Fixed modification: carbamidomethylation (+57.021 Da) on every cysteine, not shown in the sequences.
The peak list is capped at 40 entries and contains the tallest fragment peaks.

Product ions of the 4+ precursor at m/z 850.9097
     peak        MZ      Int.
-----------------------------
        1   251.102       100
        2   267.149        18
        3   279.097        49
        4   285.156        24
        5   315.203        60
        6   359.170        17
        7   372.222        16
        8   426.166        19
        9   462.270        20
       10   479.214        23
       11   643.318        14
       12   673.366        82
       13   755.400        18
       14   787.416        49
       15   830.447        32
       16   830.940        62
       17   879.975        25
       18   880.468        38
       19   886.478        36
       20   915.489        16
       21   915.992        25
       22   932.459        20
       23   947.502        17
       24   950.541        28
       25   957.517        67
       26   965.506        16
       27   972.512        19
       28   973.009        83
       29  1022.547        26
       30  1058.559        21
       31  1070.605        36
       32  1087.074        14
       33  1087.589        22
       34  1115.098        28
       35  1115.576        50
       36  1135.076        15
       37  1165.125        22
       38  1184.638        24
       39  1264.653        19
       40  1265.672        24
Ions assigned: y8 at 950.541; y9 +H at 1087.589; y10 +P at 1184.638; y13^2 +PNN at 755.400; y16^2 +LRD at 947.502; b2 +DY at 279.097; b3 +F at 426.166; a2 at 251.102; int(VMQ) at 359.170
Candidate peptides:
1. DYFFDGSTTVMQDLRDPNNPHVMIFLTAR	fairly confident, 90%
PTMs: none | Elemental formula: C151H226N40O46S2 | Monoisotopic mass: 3399.6016 Da | Error: +2.4 ppm | Protein: PilY1, Type IV fimbrial biogenesis protein (Signal peptide) (pilY1, Q1LBC8) | Location: 683-711 | Organism: Cupriavidus metallidurans | Neutral mass: 3399.610 Da | Order taken from the database: D1-Y2, F4-D13, L14-D16, P17-N19, V22-R29

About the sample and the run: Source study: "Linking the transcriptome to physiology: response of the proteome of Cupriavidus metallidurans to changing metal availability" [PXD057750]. organism=Cupriavidus metallidurans CH34. Sample conditions: medium: Tris-buffered mineral salt medium with sodium gluconate. Protease: trypsin. Data were collected with HCD fragmentation on Orbitrap Exploris 480.